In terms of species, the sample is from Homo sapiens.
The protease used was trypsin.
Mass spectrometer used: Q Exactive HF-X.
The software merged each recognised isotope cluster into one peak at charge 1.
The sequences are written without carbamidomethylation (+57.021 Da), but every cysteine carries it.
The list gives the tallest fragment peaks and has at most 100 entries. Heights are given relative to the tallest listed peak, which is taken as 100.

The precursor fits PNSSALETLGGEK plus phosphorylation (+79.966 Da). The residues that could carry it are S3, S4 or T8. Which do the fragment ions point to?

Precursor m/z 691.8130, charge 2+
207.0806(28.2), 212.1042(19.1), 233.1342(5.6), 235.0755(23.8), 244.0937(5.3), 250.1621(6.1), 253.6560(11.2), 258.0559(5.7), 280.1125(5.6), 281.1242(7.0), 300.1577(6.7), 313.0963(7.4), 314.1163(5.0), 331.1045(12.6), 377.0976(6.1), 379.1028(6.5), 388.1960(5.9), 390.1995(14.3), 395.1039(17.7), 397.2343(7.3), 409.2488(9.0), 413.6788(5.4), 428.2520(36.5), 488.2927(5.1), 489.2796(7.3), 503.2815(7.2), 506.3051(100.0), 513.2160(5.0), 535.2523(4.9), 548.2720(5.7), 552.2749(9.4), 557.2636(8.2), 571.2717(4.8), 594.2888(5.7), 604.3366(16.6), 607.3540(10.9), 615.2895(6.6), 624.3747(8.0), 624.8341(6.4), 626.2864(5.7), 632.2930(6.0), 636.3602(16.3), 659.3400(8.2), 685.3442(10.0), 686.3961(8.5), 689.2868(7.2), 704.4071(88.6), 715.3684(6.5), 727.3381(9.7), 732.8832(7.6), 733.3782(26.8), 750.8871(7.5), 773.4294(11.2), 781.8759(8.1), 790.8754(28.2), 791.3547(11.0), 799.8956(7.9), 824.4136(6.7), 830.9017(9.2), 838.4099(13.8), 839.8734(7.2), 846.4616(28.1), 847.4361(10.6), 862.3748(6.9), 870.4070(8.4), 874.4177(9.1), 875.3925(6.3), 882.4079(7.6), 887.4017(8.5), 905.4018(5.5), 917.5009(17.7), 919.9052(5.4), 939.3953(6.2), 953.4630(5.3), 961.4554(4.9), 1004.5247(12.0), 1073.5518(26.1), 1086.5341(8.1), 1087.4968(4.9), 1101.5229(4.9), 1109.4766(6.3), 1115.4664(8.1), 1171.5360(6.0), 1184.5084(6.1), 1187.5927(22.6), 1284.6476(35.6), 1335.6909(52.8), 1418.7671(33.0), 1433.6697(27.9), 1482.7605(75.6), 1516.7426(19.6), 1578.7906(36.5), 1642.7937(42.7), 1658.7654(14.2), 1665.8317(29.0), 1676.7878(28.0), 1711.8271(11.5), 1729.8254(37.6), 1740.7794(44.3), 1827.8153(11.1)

Localization to S3 is in line with b3 at 379.1028 and y10 at 1004.5247; localization to S4 is not. Localization to S3 is in line with y7 at 733.3782, y8 at 846.4616 and y9 at 917.5009; localization to T8 is not. It sits on S3: PNS(ph)SALETLGGEK.

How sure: highly likely
Close rivals: PNSS(ph)ALETLGGEK - less likely
Annotation (top candidate): y8 = 846.46; y7 = 733.38; y11-98 = 1073.55; y12-98 = 1187.59; b2 = 212.10; y9 = 917.50; y6 = 604.34; y4 = 390.20; y10 = 1004.52; b6-98 = 552.27; y5 = 503.28; b3-98 = 281.12; y7-18 = 715.37; b3 = 379.10; y11 = 1171.54